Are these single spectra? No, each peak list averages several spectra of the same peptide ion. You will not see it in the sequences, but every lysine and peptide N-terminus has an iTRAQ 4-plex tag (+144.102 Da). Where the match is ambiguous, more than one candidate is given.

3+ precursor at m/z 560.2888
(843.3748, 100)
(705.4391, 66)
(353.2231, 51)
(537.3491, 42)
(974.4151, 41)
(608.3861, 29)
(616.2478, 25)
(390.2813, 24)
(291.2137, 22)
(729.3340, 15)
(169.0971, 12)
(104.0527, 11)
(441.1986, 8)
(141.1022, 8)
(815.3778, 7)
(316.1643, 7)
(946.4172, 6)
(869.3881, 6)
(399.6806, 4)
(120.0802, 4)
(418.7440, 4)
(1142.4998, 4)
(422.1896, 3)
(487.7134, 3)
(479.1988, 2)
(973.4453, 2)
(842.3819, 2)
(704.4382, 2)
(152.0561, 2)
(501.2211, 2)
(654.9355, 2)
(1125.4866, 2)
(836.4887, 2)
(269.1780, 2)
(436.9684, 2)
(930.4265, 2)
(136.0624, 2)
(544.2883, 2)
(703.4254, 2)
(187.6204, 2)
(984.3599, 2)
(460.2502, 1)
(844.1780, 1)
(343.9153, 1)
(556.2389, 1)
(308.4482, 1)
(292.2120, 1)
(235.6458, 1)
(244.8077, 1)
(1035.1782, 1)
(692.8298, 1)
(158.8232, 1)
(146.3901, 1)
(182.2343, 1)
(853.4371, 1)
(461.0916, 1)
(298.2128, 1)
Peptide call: LY[+79.9663]DLNMPAFVK
ID confidence: firm
Modified residues: phosphorylation on Y2; Matched intensity: 87%; Source protein: SH2/SH3 adapter protein Nck1 (Nck1, Q99M51); Location: 104-114
Fragment ions: 104.0527 is immonium M; 120.0802 is immonium F; 141.1022 is internal PA-CO; 169.0971 is internal PA; 269.1780 is y3^2; 291.2137 is y1; 292.2120 is y1 iso1; 316.1643 is internal PAF; 353.2231 is y5^2; 390.2813 is y2; 418.7440 is y6^2; 501.2211 is b2; 537.3491 is y3; 608.3861 is y4; 616.2478 is b3; 705.4391 is y5; 729.3340 is b4; 815.3778 is a5; 843.3748 is b5; 946.4172 is a6; 974.4151 is b6; 1125.4866 is b8-NH3; 1142.4998 is b8

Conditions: This sample is of Mus musculus origin. The fragments were produced by HCD.